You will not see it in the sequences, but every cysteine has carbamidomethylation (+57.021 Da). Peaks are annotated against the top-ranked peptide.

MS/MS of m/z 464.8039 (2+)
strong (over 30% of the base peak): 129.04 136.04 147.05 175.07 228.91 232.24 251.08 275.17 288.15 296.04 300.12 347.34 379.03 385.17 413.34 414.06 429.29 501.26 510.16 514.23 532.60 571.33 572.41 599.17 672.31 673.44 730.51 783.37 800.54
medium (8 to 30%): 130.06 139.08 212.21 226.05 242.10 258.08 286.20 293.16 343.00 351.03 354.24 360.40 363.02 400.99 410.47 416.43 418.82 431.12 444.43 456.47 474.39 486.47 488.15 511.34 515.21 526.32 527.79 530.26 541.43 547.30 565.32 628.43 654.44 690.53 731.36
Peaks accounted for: 800.54 -> y7, 129.04 -> y1-H2O, 147.05 -> y1, 572.41 -> y5, 501.26 -> y4, 275.17 -> y2, 251.08 -> y4++, 400.99 -> y7++, 654.44 -> b6, 541.43 -> b5, 226.05 -> b2
Candidate: KPMALIKK - high
Modified residues: none
Molecular formula: C43H81N11O9S
Calculated monoisotopic mass: 927.5939 Da
Precursor mass error: -0.7 ppm
Matched intensity: 22%
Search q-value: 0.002
Precursor neutral mass: 927.593 Da
Stretches of unproven order: none

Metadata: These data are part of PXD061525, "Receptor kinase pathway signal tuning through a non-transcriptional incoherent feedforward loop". Sample source (organism): Arabidopsis thaliana. Experimental condition: treatment: CLE45 peptide; material: roots; dose: 20 nM; time: 3 h treatment; extract: anti-GFP immunoprecipitate, gel lane 15-250 kDa. Digestion of the proteins employed trypsin. MS instrument: Orbitrap Fusion. Fragment masses are of low resolution, good to about 0.5 m/z.